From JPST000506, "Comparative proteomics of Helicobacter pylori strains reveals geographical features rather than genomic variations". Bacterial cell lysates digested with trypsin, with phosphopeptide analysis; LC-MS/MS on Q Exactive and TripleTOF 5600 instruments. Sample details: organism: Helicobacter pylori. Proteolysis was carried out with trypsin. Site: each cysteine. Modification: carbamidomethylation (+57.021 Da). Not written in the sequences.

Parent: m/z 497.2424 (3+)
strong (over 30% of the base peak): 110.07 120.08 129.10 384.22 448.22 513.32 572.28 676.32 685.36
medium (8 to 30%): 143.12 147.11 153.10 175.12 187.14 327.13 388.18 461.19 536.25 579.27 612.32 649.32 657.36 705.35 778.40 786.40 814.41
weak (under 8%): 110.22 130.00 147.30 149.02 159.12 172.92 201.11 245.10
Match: ARESQLEPMPM(+15.99)GK
ID confidence: 98%
Competing matches: none
PTMs: oxidation on M11
Calculated monoisotopic mass: 1488.7065 Da
Intensity explained: 56%
Observed mass: 1488.705 Da
Order not fixed by the main ion series: A1-Q5, P10-G12
Explained peaks: y1 = 147.11, y4 = 448.22, y5 = 579.27, y6 = 676.32, b5 = 572.28, b6 = 685.36, b7 = 814.41, y1-H2O = 129.10, y4-CH4SO = 384.22, y6-CH4SO = 612.32, int(PM(+15.99)) = 245.10